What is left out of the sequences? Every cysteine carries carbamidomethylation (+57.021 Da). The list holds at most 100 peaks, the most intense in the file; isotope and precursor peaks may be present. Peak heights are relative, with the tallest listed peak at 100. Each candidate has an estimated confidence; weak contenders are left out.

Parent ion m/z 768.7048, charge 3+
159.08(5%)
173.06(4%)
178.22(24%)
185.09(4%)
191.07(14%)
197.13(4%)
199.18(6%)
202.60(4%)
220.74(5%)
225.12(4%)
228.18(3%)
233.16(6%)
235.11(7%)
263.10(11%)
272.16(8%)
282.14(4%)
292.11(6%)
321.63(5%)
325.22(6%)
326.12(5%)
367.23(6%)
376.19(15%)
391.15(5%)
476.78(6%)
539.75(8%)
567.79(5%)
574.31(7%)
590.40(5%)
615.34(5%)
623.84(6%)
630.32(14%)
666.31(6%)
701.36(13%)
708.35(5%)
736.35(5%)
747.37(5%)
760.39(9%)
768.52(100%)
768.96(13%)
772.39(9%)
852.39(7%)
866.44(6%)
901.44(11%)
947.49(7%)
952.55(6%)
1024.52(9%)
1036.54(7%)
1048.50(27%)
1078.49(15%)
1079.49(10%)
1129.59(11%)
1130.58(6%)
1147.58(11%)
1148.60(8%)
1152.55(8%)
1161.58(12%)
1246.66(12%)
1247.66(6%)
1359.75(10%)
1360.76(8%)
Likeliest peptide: KPVPPSPEDLSVICFTSGTTGD (confidence 90%)
Modified residues: only the fixed ones; Calculated mass: 2303.0991 Da; Precursor error: -2.8 ppm; Explained intensity: 28%; Bonds covered: 8 of 21; Protein: Long-chain-fatty-acid--CoA ligase 5 (ACSL5, Q9ULC5); Position in protein: 246-267; Peptide ends: one end was not made by the enzyme; Stretches of unproven order: K1-V3, P4-D9, L10-S11, F15-T19, G21-D22
Matched peaks: 173.06 = y(2)-H2O; 191.07 = y(2); 282.14 = PPS internal; 292.11 = y(3); 325.22 = b(3); 574.31 = b(11)++; 623.84 = b(12)++; 760.39 = b(14)++; 947.49 = b(9); 1048.50 = b(20)-H2O++; 1129.59 = b(11)-H2O; 1130.58 = b(11)-H2O isotope; 1147.58 = b(11); 1148.60 = b(11) isotope; 1246.66 = b(12); 1247.66 = b(12) isotope; 1359.75 = b(13); 1360.76 = b(13) isotope

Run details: Species of origin: Homo sapiens. Recorded for this sample: material: retinal pigment epithelium, organelle-enriched fraction; clinical group: early AMD (Minnesota Grading System stage 2). Protease: trypsin. Note that the instrument was Orbitrap Fusion Lumos.